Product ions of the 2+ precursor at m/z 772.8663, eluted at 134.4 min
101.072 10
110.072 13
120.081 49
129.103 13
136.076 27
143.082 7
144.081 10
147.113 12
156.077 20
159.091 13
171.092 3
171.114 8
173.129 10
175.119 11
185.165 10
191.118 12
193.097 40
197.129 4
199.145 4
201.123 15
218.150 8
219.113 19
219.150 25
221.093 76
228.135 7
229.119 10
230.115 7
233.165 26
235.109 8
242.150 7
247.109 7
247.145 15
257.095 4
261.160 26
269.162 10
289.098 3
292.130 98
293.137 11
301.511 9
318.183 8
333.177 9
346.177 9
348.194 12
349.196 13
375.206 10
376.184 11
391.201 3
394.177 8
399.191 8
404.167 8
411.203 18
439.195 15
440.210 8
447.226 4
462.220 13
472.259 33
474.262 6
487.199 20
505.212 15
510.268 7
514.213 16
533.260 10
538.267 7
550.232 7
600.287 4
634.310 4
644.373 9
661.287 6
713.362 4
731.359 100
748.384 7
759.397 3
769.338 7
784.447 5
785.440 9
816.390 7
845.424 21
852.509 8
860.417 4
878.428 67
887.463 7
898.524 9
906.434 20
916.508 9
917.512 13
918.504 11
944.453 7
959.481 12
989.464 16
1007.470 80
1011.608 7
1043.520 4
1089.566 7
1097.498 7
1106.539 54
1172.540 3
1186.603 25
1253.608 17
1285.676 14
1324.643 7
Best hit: GYAFVEFPTAEDAK
Confidence: confident, 99%
Modifications: none | Elemental formula: C72H101N15O23 | Calculated mass: 1543.7195 Da | Error: -0.9 ppm | Backbone bonds with an ion: 12 of 13 | Order not shown by the fragments: G1-Y2
Peak annotations:
  147.113 y1 +K
  218.150 y2 +A
  333.177 y3 +D
  462.220 y4 +E
  533.260 y5 +A
  634.310 y6 +T
  731.359 y7 +P
  878.428 y8 +F
  1007.470 y9 +E
  1106.539 y10 +V
  1253.608 y11 +F
  1324.643 y12 +A
  221.093 b2 +GY
  292.130 b3 +A
  439.195 b4 +F
  538.267 b5 +V
  129.103 y1-H2O
  201.123 y2-NH3
  860.417 y8-H2O
  989.464 y9-H2O
  193.097 a2
  411.203 a4
  510.268 a5
  191.118 int AF-CO
  219.113 int AF
  219.150 int FV-CO
  229.119 int VE
  235.109 int YA
  247.145 int FV
  318.183 int AFV
  346.177 int FPT
  399.191 int PTAE
  447.226 int AFVE
  514.213 int PTAED
  120.081 imm. F
  136.076 imm. Y

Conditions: The sample: organism: Gallus gallus; fraction: high-pH fraction 7. Digest: trypsin. These are HCD spectra acquired on Q Exactive.